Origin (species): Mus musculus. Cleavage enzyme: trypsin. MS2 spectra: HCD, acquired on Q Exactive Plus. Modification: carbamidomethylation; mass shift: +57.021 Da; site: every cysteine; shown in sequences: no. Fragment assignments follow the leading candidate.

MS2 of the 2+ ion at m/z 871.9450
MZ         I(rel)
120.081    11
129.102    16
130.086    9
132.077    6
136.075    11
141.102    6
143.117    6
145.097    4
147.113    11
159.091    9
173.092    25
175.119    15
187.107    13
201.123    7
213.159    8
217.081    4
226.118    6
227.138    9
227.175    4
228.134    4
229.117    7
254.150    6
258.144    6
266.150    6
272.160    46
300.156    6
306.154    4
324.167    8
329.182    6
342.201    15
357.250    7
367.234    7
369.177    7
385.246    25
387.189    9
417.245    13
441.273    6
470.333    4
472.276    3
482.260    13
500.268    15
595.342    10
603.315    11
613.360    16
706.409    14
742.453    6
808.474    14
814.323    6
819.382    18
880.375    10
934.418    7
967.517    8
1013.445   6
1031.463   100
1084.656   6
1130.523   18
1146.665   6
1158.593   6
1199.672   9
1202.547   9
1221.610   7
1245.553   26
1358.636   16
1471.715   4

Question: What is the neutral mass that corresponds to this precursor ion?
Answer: Result 1741.875 Da; calc: (m/z − 1.00728) × 2.

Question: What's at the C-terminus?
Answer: Lysine, i.e. K.

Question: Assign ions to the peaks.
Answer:
mz,ion
147.113,y(1)
417.245,y(4)
603.315,y(6)
819.382,y(8)
934.418,y(9)
1031.463,y(10)
1130.523,y(11)
1245.553,y(12)
1358.636,y(13)
1471.715,y(14)
173.092,b(2)
272.160,b(3)
385.246,b(4)
613.360,b(6)
129.102,y(1)-H2O
130.086,y(1)-NH3
201.123,y(2)-NH3
329.182,y(3)-NH3
1013.445,y(10)-H2O
254.150,b(3)-H2O
367.234,b(4)-H2O
595.342,b(6)-H2O
145.097,a(2)
357.250,a(4)
213.159,internal VL
217.081,internal SE
227.175,internal LL
229.117,internal LD
342.201,internal LLD
441.273,internal VLLD

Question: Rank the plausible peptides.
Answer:
  TAVLLDVPDSEGEAQAK (99%)

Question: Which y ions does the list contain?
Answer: y1, y4, y6, y8, y9, y10, y11, y12, y13 and y14.

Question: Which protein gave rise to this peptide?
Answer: 3-hydroxyacyl-CoA dehydrogenase type-2 (Hsd17b10, A2AFQ2), residues 36 to 52.

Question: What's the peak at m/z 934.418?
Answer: The ion at m/z 934.418 is y(9), corresponding to the last 9 residues (DSEGEAQAK), charge 1+.